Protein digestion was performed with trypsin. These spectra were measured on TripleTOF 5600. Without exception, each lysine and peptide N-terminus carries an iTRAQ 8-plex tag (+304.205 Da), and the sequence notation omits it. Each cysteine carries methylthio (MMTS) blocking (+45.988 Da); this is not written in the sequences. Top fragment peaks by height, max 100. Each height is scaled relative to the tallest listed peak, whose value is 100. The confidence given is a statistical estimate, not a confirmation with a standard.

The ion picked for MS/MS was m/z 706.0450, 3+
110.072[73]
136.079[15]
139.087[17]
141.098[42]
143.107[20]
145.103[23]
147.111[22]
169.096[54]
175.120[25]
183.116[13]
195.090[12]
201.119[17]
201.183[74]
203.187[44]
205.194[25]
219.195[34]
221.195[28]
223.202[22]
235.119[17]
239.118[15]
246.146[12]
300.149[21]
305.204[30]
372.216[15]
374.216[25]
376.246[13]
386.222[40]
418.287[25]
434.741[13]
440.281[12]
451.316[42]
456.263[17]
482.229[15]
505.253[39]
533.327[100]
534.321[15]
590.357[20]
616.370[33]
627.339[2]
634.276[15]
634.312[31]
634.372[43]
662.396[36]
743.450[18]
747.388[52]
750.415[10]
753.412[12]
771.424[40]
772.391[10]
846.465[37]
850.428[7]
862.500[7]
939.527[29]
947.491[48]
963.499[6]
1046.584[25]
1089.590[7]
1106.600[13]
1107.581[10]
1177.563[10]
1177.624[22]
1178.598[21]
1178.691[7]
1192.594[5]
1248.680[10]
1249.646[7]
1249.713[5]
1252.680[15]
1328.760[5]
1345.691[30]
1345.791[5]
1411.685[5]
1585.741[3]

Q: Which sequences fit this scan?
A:
1) LDTHPAMVTVLEMGAAR: 99%

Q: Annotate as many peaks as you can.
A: [(110.072, "immonium H"), (169.096, "internal PA"), (175.120, "y1"), (235.119, "internal HP"), (374.216, "y4"), (386.222, "b4++"), (434.741, "b5++"), (505.253, "y5"), (533.327, "b2"), (616.370, "b3-H2O"), (634.312, "y6"), (634.372, "b3"), (747.388, "y7"), (753.412, "b4-H2O"), (771.424, "b4"), (846.465, "y8"), (939.527, "b6"), (947.491, "y9"), (1046.584, "y10"), (1177.624, "y11"), (1252.680, "b9-H2O"), (1345.691, "y13")]

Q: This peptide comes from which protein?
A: Heat shock protein 75 kDa, mitochondrial (TRAP1, Q12931), residues 603 to 619.

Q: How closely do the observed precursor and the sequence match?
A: That is an error of +0.4 ppm, since the calculated m/z is 706.0447.